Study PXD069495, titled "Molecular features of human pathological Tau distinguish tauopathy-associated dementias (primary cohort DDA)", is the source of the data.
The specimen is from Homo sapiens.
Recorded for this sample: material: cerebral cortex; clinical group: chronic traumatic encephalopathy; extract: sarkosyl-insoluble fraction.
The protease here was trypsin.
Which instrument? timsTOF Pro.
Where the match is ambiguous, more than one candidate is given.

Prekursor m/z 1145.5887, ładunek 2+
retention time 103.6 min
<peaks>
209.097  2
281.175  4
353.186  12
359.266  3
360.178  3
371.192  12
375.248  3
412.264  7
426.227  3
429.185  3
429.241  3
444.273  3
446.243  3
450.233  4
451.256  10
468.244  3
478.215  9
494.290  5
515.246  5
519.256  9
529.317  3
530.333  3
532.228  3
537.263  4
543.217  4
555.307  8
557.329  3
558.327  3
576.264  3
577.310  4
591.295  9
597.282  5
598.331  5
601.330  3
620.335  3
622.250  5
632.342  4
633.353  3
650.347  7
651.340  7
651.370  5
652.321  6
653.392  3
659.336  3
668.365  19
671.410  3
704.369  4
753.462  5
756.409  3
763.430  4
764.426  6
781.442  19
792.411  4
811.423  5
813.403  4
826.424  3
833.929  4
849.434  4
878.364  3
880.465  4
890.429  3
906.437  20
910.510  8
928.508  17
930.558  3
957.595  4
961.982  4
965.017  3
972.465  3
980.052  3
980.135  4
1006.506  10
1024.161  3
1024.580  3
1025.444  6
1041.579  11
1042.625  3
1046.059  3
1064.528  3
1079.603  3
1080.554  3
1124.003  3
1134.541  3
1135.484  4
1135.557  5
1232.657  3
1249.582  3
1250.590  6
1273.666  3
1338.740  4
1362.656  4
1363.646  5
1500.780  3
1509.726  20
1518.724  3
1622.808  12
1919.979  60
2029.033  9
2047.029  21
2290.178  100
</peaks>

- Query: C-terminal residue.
  R, that is, arginine.

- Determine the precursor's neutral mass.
  Computed: 2289.163 Da. Method: (m/z − 1.00728) × 2.

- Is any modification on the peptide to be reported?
  Yes, propionamide on C17.

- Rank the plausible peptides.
  ELQPSIIFIDEVDSLLC[Propionamide]ER 99%

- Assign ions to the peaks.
  478.215: y3+ | 591.295: y4+ | 704.369: y5+ | 906.437: y7+ | 1134.541: y9+ | 1249.582: y10+ | 1362.656: y11+ | 1509.726: y12+ | 1622.808: y13+ | 1919.979: y16+ | 371.192: b3+ | 468.244: b4+ | 668.365: b6+ | 781.442: b7+ | 928.508: b8+ | 1041.579: b9+ | 353.186: b3-H2O+ | 450.233: b4-H2O+ | 537.263: b5-H2O+ | 650.347: b6-H2O+ | 651.340: b6-NH3+ | 763.430: b7-H2O+ | 764.426: b7-NH3+ | 910.510: b8-H2O+ | 1024.580: b9-NH3+ | 558.327: int(PSIIF) | 671.410: int(PSIIFI)

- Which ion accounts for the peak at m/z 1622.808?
  Ion y13+ is the peak at m/z 1622.808: the last 13 residues (IFIDEVDSLLCER), charge 1+.

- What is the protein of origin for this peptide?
  Spastin (SPAST, Q9UBP0), residues 432 to 450.